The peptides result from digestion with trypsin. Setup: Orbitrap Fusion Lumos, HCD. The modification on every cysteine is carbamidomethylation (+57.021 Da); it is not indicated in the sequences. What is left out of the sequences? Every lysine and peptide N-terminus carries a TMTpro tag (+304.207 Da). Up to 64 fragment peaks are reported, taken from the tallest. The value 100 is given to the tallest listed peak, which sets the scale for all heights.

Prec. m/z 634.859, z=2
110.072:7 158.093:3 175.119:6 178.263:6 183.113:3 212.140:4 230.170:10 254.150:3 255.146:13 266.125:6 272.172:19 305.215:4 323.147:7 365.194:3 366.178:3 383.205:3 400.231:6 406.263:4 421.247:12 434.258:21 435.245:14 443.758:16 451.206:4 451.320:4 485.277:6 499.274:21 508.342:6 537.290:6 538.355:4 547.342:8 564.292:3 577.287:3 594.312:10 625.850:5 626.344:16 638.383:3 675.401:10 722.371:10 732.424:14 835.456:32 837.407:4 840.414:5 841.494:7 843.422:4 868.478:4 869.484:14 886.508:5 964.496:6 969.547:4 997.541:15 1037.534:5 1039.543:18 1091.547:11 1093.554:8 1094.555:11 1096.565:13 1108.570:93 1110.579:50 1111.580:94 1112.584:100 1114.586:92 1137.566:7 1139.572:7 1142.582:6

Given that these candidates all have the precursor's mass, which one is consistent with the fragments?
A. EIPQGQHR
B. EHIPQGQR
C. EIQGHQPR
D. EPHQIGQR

Answer: C, EIQGHQPR.

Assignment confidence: 99%
Fragment assignments: 175.119 y1, 272.172 y2, 400.231 y3, 537.290 y4, 594.312 y5, 722.371 y6, 835.456 y7, 434.258 b1, 547.342 b2, 675.401 b3, 732.424 b4, 869.484 b5, 435.245 b5(2+), 997.541 b6, 499.274 b6(2+), 158.093 y1-17, 255.146 y2-17, 383.205 y3-17, 577.287 y5-17, 406.263 a1, 969.547 a6, 625.850 parent-18(2+), 626.344 parent-17(2+), 323.147 int(QGH), 451.206 int(QGHQ), 110.072 Imm-H, 305.215 cleaved tag